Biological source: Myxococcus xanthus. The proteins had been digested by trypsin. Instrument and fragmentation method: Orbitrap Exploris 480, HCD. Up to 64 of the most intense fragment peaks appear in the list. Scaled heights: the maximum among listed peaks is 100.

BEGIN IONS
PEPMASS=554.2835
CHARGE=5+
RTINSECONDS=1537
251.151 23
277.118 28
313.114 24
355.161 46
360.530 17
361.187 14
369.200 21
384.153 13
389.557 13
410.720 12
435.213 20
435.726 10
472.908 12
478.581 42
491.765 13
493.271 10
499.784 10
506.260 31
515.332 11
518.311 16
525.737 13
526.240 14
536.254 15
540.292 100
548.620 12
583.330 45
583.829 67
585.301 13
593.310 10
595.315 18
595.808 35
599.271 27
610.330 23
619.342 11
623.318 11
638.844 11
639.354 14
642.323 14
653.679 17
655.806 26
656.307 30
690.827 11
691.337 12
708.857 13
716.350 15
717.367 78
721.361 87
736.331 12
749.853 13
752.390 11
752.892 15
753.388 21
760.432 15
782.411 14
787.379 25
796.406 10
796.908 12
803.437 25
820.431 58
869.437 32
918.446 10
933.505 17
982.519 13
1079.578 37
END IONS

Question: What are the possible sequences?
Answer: LHLGDGQVIDQSAPEQPLSYLHGHR
Posterior probability: 99%

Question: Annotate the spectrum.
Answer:
mz,ion
251.151,b2
355.161,internal PEQ
360.530,y9^3
361.187,b7^2
369.200,y3
410.720,b8^2
478.581,y12^3
491.765,y8^2
506.260,y4
540.292,y9^2
593.310,b6
595.315,y10-H2O^2
595.808,y10-NH3^2
619.342,y5
623.318,b12-H2O^2
708.857,y12-NH3^2
717.367,y12^2
721.361,b7
752.892,y13^2
753.388,y13^2+i
782.411,y6
796.406,y14^2
796.908,y14^2+i
820.431,b8
869.437,y7
933.505,b9
982.519,y8
1079.578,y9

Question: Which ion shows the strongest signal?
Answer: The annotation at m/z 540.292 is y9^2, which stands for the last 9 residues (PLSYLHGHR), charge 2+.

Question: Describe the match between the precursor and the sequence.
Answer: Theoretical m/z = 554.2840, thus error = -1.0 ppm.

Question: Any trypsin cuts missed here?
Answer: No.